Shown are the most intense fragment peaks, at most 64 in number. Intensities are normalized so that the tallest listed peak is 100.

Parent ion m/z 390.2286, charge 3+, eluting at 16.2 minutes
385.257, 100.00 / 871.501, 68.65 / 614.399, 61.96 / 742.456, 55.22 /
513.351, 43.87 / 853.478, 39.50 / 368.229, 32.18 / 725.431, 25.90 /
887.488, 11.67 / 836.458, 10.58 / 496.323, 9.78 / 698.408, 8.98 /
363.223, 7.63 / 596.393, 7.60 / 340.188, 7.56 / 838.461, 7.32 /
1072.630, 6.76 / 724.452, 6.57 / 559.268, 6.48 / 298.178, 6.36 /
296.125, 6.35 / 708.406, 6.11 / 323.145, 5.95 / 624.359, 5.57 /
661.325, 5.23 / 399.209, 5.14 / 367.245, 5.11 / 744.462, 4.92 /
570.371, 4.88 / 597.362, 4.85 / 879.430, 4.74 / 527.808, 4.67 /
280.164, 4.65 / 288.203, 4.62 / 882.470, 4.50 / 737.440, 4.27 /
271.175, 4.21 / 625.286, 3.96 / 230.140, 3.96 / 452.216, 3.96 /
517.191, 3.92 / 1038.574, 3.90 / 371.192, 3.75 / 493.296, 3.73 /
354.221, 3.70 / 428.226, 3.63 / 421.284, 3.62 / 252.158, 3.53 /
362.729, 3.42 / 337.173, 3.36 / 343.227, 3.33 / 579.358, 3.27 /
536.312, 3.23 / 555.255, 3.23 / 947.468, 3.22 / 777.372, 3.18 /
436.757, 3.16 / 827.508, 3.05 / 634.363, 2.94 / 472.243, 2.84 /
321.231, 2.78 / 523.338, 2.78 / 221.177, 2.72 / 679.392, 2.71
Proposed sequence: PSLEQTKPIR
Match confidence: firm
Mods: none; Chemical formula: C51H89N15O16; Calculated monoisotopic mass: 1167.6612 Da; Precursor mass error: +2.4 ppm; Explained intensity: 65%; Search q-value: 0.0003; Precursor neutral mass: 1167.664 Da
Annotation: {"271.175": "y2-NH3", "280.164": "b3-H2O", "288.203": "y2", "298.178": "b3", "362.729": "y6-H2O²⁺", "363.223": "y6-NH3²⁺", "367.245": "y3-H2O", "368.229": "y3-NH3", "371.192": "int. LEQ", "385.257": "y3", "472.243": "int. LEQT", "496.323": "y4-NH3", "513.351": "y4", "536.312": "y9²⁺", "596.393": "y5-H2O", "614.399": "y5", "724.452": "y6-H2O", "725.431": "y6-NH3", "742.456": "y6", "871.501": "y7"}

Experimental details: Derived from Flavobacterium johnsoniae. enzyme=trypsin. Instrument = timsTOF Pro.